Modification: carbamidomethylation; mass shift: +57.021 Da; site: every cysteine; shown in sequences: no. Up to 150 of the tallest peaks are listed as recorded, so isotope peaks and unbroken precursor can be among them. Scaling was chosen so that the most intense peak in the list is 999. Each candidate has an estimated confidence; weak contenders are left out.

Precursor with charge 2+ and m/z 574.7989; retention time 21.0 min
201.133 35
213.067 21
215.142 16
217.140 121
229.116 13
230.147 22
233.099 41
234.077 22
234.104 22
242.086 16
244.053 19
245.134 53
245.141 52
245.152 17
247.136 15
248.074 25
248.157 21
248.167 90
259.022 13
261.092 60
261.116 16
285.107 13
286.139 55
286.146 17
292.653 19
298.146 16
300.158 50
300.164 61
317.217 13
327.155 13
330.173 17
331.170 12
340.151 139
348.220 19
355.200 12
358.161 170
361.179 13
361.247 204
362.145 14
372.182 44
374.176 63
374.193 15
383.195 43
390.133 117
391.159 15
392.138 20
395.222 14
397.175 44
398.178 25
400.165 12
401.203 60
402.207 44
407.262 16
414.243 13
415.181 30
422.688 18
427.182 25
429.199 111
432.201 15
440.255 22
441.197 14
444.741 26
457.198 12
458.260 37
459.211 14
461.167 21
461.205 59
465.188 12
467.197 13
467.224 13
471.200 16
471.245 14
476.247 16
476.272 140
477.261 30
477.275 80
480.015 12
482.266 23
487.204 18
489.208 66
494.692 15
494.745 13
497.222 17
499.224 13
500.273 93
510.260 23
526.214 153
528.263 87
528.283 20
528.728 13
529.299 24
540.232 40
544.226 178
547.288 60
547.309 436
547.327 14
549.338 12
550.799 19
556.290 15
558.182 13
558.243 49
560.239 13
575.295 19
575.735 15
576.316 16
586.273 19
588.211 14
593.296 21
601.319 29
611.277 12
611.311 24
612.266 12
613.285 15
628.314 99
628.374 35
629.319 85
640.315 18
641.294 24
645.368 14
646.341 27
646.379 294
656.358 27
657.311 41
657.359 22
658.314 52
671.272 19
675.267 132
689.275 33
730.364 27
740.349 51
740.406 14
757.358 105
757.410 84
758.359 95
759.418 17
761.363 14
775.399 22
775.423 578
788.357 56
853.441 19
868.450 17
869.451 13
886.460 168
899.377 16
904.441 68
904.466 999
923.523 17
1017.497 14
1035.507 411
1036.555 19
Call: IMEEVADLTK
Probability correct: 99%
Lower-ranked matches: none
Calculated monoisotopic mass: 1147.5795 Da
Error: +3.3 ppm
Cleavages seen: 7 of 9
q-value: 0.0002
Neutral mass: 1147.583 Da
Identified fragments:
  904.47 y8
  775.42 y7
  547.31 y5
  1035.51 y9
  646.38 y6
  361.25 y3
  358.16 internal-EEV
  886.46 y8-18
  476.27 y4
  340.15 internal-EEV-18
  217.14 a2
  390.13 internal-MEE
  429.20 internal-EEVA
  757.41 y7-18
  477.28 y4 13C
  374.18 b3
  261.09 internal-ME
  401.20 internal-ADLT
  788.36 b7
  286.14 internal-VAD
  245.13 b2
  300.16 internal-EVA
  233.10 internal-ME-28
  458.26 y4-18
  628.37 y6-18
  415.18 internal-EVAD
  529.30 y5-18
  230.15 y2-18
  215.14 internal-LT
  1017.50 y9-18

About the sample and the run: Enzyme used for proteolysis: trypsin. The instrument in this experiment was timsTOF Pro.